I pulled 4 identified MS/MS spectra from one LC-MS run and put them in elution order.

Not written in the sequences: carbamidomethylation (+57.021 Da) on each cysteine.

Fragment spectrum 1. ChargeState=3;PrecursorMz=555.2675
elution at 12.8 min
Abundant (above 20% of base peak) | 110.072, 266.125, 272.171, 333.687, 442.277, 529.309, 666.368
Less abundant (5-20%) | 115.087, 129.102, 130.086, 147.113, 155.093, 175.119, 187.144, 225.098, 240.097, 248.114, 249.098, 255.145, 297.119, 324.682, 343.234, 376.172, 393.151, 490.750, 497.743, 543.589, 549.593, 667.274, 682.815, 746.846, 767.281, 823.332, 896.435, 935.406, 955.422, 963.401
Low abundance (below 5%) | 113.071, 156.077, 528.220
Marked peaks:
175.119	y_1
272.171	y_2
442.277	y_4
529.309	y_5
666.368	y_6
333.687	y_6++
266.125	b_2
667.274	b_6
255.145	y_2-NH3
324.682	y_6-H2O++
490.750	y_9-NH3++
248.114	b_2-H2O
249.098	b_2-NH3
376.172	b_3-H2O
823.332	b_8-H2O
549.593	parent-NH3+++
225.098	int HS
110.072	Imm-H
Ranked matches:
#1 HQQSADSSR[+0.9840]HSGIPR 98%

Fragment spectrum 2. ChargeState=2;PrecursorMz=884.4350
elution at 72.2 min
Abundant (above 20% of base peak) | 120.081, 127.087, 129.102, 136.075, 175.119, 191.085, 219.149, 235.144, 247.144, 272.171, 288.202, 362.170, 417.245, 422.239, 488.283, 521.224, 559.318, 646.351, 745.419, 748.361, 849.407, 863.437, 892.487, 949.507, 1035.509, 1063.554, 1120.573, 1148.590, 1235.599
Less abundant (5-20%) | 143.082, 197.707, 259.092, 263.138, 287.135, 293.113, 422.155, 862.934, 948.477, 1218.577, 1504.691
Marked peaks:
175.119	y_1
288.202	y_2
417.245	y_3
488.283	y_4
559.318	y_5
646.351	y_6
745.419	y_7
892.487	y_8
949.507	y_9
1063.554	y_10
1120.573	y_11
1235.599	y_12
143.082	b_1
1218.577	y_12-NH3
219.149	int FV-CO
247.144	int FV
120.081	Imm-F
Ranked matches:
#1 [+43.0058]-VFDKDGNGFVSAAELR 85%
#2 VFDK[+43.0058]DGNGFVSAAELR 15%

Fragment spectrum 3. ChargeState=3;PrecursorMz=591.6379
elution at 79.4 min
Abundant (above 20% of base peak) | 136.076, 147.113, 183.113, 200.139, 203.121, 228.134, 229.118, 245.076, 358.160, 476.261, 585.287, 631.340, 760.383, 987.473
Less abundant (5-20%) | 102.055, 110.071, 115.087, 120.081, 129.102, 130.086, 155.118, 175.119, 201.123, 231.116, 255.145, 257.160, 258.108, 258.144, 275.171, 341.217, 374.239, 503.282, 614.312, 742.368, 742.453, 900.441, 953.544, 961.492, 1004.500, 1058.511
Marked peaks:
147.113	y_1
275.171	y_2
374.239	y_3
503.282	y_4
631.340	y_5
760.383	y_6
1004.500	y_8
228.134	b_2
341.217	b_3
585.287	b_5
129.102	y_1-H2O
130.086	y_1-NH3
257.160	y_2-H2O
258.144	y_2-NH3
614.312	y_5-NH3
742.368	y_6-H2O
900.441	y_7-NH3
987.473	y_8-NH3
1058.511	y_9-NH3
200.139	a_2
201.123	int LD-CO
229.118	int LD
245.076	int DE
258.108	int EQ
358.160	int LDE
102.055	Imm-E
Ranked matches:
#1 NLLDEIASR[+0.9840]EQEVQK 99%

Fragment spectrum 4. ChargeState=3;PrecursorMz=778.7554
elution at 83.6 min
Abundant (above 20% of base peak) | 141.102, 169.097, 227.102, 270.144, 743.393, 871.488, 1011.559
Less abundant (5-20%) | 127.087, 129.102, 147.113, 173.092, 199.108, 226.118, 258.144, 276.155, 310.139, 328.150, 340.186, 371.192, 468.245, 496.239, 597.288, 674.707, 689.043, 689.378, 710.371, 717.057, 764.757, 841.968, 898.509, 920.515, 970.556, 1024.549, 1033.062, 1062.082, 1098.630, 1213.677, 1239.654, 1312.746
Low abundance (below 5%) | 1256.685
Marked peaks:
147.113	y_1
276.155	y_2
743.393	y_6
871.488	y_7
970.556	y_8
1213.677	y_10
1312.746	y_11
841.968	y_14++
898.509	y_15++
1011.559	y_17++
674.707	y_17+++
1062.082	y_18++
129.102	y_1-H2O
258.144	y_2-H2O
270.144	int ATP
310.139	int TPE-H2O
328.150	int TPE
340.186	int PEI
371.192	int EIQ
468.245	int PEIQ
597.288	int PEIQE
710.371	int PEIQEI
Ranked matches:
#1 [+43.0058]-PATPEIQEIVDKVKPQLEEK 98%

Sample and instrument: Sample source (organism): Homo sapiens. Proteins were proteolysed with trypsin. Fragmented using HCD.